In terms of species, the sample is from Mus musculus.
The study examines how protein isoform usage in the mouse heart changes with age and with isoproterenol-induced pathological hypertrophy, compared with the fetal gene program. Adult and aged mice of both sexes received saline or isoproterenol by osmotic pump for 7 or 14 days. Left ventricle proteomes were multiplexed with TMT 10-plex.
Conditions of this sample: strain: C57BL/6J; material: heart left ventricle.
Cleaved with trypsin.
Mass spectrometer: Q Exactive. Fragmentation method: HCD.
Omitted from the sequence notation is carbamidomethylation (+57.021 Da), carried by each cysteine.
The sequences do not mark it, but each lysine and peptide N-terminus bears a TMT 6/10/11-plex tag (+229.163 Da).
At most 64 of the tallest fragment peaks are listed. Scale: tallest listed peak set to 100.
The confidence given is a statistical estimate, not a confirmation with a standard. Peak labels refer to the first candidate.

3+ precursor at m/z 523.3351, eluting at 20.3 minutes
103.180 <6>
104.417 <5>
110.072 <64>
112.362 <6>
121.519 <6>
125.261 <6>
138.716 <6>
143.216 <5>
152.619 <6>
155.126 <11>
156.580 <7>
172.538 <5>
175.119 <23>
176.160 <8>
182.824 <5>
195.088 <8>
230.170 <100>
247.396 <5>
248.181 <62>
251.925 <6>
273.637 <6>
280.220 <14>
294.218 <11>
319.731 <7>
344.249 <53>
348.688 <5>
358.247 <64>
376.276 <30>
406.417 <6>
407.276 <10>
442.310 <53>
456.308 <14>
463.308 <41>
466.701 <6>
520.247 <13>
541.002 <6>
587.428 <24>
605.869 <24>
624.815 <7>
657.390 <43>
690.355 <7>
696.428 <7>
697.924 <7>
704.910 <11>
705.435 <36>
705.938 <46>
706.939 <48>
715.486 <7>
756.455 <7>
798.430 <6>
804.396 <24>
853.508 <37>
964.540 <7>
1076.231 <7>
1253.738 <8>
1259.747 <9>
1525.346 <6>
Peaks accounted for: 376.276 [y1 +K]; 463.308 [y2 +S]; 657.390 [y4 +GH]; 756.455 [y5 +V]; 853.508 [y6 +P]; 587.428 [b1 +K]; 294.218 [b1++]; 715.486 [b2 +Q]; 358.247 [b2++]; 456.308 [b4++ +PV]; 964.540 [y7-NH3]; 110.072 [imm(H)]; 230.170 [cleaved tag]
Putative peptide: KQPVGHSK
Certainty: almost certain, 99%
Elemental formula: C62[13C]12H125N16[15N]3O17
Precursor error: +1.3 ppm
Explained intensity: 42%
Bonds covered: 6 of 7
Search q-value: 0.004
From protein: ATP synthase mitochondrial F1 complex assembly factor 1 (Atpaf1, Q811I0)
Residues: 103-110
Taxon: Mus musculus
Neutral mass: 1566.983 Da